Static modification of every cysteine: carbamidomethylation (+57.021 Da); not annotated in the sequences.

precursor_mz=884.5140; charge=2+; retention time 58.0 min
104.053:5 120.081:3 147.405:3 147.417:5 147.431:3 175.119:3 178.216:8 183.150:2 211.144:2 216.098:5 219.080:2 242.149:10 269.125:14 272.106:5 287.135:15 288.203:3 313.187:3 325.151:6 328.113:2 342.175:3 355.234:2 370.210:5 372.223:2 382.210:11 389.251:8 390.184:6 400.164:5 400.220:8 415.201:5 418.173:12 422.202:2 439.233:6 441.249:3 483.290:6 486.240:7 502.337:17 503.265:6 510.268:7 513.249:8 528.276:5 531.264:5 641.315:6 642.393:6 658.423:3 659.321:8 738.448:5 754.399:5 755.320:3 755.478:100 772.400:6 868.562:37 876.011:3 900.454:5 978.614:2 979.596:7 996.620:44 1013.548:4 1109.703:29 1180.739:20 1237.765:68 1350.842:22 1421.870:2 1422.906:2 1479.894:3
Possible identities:
1. MSAGALGALQLPGVLTRL (prob. 99%)
Modifications: none | Theoretical neutral mass: 1767.0077 Da | Precursor error: +3.3 ppm | Explained intensity: 80% | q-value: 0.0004 | Precursor neutral mass: 1767.013 Da | Residues whose order the peaks leave open: M1-S2, A3-G4, G13-V14, R17-L18
Annotation: [(288.203, "y2"), (389.251, "y3"), (502.337, "y4"), (658.423, "y6"), (755.478, "y7"), (868.562, "y8"), (996.620, "y9"), (1109.703, "y10"), (1180.739, "y11"), (1237.765, "y12"), (1350.842, "y13"), (1421.870, "y14"), (219.080, "b2"), (418.173, "b5"), (531.264, "b6"), (659.321, "b8"), (772.400, "b9"), (900.454, "b10"), (1013.548, "b11"), (372.223, "y3-17"), (738.448, "y7-17"), (978.614, "y9-18"), (979.596, "y9-17"), (272.106, "b3-18"), (400.164, "b5-18"), (513.249, "b6-18"), (641.315, "b8-18"), (754.399, "b9-18"), (390.184, "a5"), (503.265, "a6"), (183.150, "int(LP-28)"), (211.144, "int(LP)"), (216.098, "int(SAG)"), (242.149, "int(LQ)"), (287.135, "int(SAGA)"), (313.187, "int(ALQ)"), (355.234, "int(LQL)"), (370.210, "int(GALQ)"), (104.053, "imm M")]

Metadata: Experimental condition: run type: standard; material: synthetic tryptic peptide pool. For these measurements the instrument was Orbitrap Fusion ETD and fragmentation was done by HCD. Origin: chemical peptide synthesis.